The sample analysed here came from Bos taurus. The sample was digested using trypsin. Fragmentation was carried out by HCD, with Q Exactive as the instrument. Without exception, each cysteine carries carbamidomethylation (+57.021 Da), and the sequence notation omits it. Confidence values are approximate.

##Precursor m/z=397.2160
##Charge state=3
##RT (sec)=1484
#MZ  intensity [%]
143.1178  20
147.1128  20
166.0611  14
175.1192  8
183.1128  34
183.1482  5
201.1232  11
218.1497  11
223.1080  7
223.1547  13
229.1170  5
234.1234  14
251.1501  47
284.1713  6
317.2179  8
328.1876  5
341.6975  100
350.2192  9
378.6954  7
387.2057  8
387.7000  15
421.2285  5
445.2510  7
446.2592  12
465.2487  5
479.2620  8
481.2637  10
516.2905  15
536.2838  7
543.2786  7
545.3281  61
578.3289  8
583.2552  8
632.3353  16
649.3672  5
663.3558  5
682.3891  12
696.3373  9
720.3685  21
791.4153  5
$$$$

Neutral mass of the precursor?
1188.626 Da, obtained as 3 × (m/z − 1.00728).

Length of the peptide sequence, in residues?
Peptide length = 10 residues.

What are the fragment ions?
- 147.11: y1 +K
- 284.17: y2 +H
- 421.23: y3 +H
- 663.36: y5 +EI
- 791.42: y6 +Q
- 481.26: y8 2+ +GI
- 229.12: b2 +EV
- 387.21: y6-H2O 2+
- 387.70: y6-NH3 2+
- 201.12: a2

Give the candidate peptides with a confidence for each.
EVGIQEIHHK
Assignment confidence: 99%